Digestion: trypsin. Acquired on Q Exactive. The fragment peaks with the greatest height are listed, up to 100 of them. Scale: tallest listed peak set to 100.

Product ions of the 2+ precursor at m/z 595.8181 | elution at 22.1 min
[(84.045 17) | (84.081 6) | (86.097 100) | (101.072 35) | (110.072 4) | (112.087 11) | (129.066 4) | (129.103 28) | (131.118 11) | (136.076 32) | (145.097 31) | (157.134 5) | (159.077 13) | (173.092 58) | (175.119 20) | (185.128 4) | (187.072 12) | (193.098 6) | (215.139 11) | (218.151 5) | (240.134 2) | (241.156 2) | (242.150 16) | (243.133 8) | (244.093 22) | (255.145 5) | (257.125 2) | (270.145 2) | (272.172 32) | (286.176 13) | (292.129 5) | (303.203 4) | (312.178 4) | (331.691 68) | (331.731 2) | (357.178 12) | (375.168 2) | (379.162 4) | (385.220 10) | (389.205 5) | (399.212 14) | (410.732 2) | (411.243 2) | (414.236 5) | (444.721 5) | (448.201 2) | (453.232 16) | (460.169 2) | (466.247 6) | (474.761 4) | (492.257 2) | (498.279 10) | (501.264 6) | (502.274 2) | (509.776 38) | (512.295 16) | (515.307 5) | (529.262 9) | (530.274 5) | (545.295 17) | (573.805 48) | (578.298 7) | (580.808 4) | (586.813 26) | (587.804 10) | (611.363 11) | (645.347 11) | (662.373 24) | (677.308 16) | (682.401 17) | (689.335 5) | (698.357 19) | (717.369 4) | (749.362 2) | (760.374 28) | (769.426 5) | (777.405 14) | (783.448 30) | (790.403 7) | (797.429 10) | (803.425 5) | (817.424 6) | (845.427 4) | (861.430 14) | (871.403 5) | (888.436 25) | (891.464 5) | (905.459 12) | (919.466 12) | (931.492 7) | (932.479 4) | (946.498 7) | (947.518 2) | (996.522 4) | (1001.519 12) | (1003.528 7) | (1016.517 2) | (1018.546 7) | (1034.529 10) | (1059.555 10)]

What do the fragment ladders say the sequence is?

The precursor is at m/z 595.8181, its charge is 2+, and its neutral mass is 1189.622 Da.

y ions: C-terminus first, starting mass water plus a proton (19.018):
y1 175.119: +156.101 = R
y2 272.172: +97.053 = P
y4 515.307: +243.135 = perhaps D + K, or R + S (order unknown)
y5 662.373: +147.066 = F
y6 777.405: +115.032 = D
y7 905.459: +128.054 = Q
y8 1018.546: +113.087 = L/I
Delta (MH+ - last y): 172.08 = perhaps A + T (order unknown)

b series, read from the N-terminus, beginning at a proton (1.007):
b2 173.092: +172.085 = perhaps A + T (order unknown)
b3 286.176: +113.084 = L/I
b4 414.236: +128.060 = Q
b5 529.262: +115.026 = D
b? 919.466: +390.204 = a gap that this step does not resolve
b? 1016.517: +97.051 = P
Difference between MH+ less water and the last b ion: 156.10 = R

Sequence with mass gaps: <172.085>LQDF<243.135>PR. Each L may be isoleucine.

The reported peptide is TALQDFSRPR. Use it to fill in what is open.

- TA: calculated 172.085, observed 172.085
- SR: calculated 243.133, observed 243.135
Whole peptide: calculated 1189.620 Da, measured 1189.622.

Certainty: 99%
Fragment matches:
175.119 → y1
272.172 → y2
515.307 → y4
662.373 → y5
331.691 → y5++
777.405 → y6
389.205 → y6++
905.459 → y7
453.232 → y7++
1018.546 → y8
509.776 → y8++
545.295 → y9++
173.092 → b2
286.176 → b3
414.236 → b4
529.262 → b5
919.466 → b8
1016.517 → b9
255.145 → y2-NH3
411.243 → y3-NH3
498.279 → y4-NH3
645.347 → y5-NH3
760.374 → y6-NH3
888.436 → y7-NH3
444.721 → y7-NH3++
1001.519 → y8-NH3
501.264 → y8-NH3++
145.097 → a2
891.464 → a8
586.813 → p-H2O++
157.134 → AL-CO internal
185.128 → AL internal
242.150 → LQ internal
357.178 → LQD internal
84.045 → Imm-Q-NH3
86.097 → Imm-L/I
101.072 → Imm-Q
112.087 → Imm-R-NH3
530.274 → b5 13C
Probable second peptide in the scan: DAGYTAVISHR (2+), giving b2 187.072, b3 244.093, y2 312.178, y3 399.212, y4 512.295, y5 611.363, y6 682.401, y7 783.448, y9 1003.528